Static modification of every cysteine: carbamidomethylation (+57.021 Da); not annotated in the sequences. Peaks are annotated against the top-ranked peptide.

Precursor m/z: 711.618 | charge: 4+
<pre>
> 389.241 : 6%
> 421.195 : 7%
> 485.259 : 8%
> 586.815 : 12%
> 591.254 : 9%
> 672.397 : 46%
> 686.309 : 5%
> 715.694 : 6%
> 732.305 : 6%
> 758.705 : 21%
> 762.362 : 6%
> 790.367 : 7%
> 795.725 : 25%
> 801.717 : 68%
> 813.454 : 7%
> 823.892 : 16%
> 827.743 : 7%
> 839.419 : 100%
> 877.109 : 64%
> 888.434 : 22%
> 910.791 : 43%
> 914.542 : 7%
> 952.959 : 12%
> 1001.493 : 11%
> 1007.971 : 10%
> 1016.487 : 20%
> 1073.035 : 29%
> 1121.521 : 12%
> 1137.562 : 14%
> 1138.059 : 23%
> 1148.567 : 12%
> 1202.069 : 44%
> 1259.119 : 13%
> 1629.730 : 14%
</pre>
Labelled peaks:
y3 +IEK 389.24
y6 +PSV 672.40
y8 +NK 914.54
y10^2+ +EE 586.82
y14^2+ 823.89
y17^2+ +QEK 1016.49
y18^2+ +L 1073.04
y18^3+ 715.69
y19^2+ +E 1137.56
y19^3+ 758.71
y20^2+ +E 1202.07
y20^3+ 801.72
y21^3+ +L 839.42
y22^3+ +L 877.11
y23^3+ +T 910.79
y14-17 1629.73
y17-17^2+ 1007.97
int. LLEE 485.26
y19^2+ M+1 1138.06
Peptide candidates:
1) ITLLEELQEKTEEDEENKPSVIEK: 0.99
Theoretical neutral mass: 2842.4335 Da
Cleavages seen: 12 of 23
Precursor neutral mass: 2842.443 Da
Stretches of unproven order: Q8-K10, T11-D14, N17-K18, P19-V21, I22-K24

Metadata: Sample source (organism): Arabidopsis thaliana. Recorded for this sample: strain: Col-0; time: 2.5 weeks growth; medium: soil, 16 hour photoperiod. Proteolysis was carried out with trypsin. Instrument of acquisition: Q Exactive.